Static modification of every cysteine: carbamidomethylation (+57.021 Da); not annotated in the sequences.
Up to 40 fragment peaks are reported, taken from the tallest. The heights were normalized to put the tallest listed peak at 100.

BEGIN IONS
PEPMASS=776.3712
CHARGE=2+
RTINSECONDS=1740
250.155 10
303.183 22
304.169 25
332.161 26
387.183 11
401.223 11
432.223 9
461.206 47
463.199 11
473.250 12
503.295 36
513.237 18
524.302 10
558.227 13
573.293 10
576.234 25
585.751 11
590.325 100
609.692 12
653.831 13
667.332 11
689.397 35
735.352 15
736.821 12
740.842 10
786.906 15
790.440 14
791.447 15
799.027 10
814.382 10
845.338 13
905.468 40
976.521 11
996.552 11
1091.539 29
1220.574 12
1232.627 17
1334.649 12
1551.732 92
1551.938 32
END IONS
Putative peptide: AM[Oxidation]IEDADTVSSLGAR (0.99)
Mods: oxidation on M2 | Molecular formula: C62H106N18O26S | Theoretical neutral mass: 1550.7246 Da | Matched intensity: 67% | Cleavages seen: 11 of 14 | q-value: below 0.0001 | Protein: GCN5-related N-acetyltransferase (CCNA_02154, A0A0H3C8C5) | Location: 15-29 | Protein's organism: Caulobacter vibrioides | Residues whose order the peaks leave open: S11-L12, G13-R15
Explained peaks: 590.33: y6; 1551.73: prec; 461.21: b4; 905.47: y9; 503.30: y5; 689.40: y7; 1091.54: y11; 332.16: b3; 576.23: b5; 304.17: a3; 303.18: y3; 790.44: y8; 845.34: b8-H2O; 558.23: b5-H2O; 1220.57: y12; 667.33: y13²⁺; 976.52: y10; 740.84: y14²⁺; 573.29: y6-NH3

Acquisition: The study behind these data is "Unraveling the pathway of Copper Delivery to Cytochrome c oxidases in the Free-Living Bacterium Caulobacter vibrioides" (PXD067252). The biological source of the sample is Caulobacter vibrioides NA1000. Sample details: strain: NA1000; material: whole cells. Digestion protease: trypsin. Mass spectrometer used: timsTOF Pro.